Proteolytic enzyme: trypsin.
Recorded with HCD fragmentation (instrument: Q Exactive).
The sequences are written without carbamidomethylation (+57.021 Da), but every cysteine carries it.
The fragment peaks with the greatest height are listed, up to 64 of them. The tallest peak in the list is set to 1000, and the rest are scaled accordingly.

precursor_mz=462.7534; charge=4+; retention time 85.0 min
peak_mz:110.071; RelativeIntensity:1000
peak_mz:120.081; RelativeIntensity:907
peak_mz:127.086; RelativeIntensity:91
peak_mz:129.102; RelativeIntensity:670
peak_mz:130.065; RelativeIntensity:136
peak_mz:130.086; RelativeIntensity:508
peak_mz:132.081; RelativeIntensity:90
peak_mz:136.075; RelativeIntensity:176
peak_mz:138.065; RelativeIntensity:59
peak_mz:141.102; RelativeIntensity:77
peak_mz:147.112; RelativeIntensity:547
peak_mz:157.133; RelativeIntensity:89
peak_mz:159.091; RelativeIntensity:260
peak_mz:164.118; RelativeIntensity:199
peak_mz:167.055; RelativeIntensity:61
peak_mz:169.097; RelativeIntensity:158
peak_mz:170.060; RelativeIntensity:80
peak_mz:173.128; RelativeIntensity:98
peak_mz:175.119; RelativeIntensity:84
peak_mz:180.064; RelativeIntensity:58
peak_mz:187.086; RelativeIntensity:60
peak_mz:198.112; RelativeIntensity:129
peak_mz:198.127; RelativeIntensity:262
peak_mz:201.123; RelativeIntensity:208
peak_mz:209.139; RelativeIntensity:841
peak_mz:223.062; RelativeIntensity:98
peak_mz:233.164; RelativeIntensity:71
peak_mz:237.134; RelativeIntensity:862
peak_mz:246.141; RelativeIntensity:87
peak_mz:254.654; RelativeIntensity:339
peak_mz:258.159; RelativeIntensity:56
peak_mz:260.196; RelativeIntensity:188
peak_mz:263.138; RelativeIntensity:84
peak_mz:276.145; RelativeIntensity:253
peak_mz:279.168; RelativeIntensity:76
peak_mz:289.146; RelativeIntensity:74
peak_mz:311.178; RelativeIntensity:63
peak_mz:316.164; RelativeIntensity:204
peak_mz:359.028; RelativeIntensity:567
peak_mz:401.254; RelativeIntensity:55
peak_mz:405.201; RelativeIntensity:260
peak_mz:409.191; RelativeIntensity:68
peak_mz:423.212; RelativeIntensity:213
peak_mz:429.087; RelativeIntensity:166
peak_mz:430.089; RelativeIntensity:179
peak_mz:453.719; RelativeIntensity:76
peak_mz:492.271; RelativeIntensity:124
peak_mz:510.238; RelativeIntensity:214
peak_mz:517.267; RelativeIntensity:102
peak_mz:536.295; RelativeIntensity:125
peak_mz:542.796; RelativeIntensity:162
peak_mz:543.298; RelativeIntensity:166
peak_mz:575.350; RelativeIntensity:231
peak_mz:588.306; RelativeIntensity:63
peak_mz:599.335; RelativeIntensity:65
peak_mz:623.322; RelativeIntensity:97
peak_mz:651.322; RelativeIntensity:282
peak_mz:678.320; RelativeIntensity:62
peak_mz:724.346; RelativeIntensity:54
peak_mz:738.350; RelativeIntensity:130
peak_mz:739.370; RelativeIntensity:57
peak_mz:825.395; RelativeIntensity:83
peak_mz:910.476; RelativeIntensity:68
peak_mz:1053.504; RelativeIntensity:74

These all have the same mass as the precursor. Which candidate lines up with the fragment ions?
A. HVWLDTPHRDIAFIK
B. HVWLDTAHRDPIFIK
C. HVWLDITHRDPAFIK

Candidate C, HVWLDITHRDPAFIK. Matching the b and y ions to the spectrum gives 7 for A, 7 for B and 10 for C.

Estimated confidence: 99%
Peak identities: 147.112 is y1; 260.196 is y2; 575.350 is y5; 492.271 is y8(2+); 542.796 is y9(2+); 599.335 is y10(2+); 237.134 is b2; 423.212 is b3; 536.295 is b4; 651.322 is b5; 129.102 is y1-H2O; 130.086 is y1-NH3; 405.201 is b3-H2O; 209.139 is a2; 141.102 is PA-CO internal; 169.097 is PA internal; 316.164 is PAF internal; 409.191 is HRD internal; 510.238 is THRD internal; 110.071 is imm H; 120.081 is imm F; 159.091 is imm W; 543.298 is y9(2+) 13C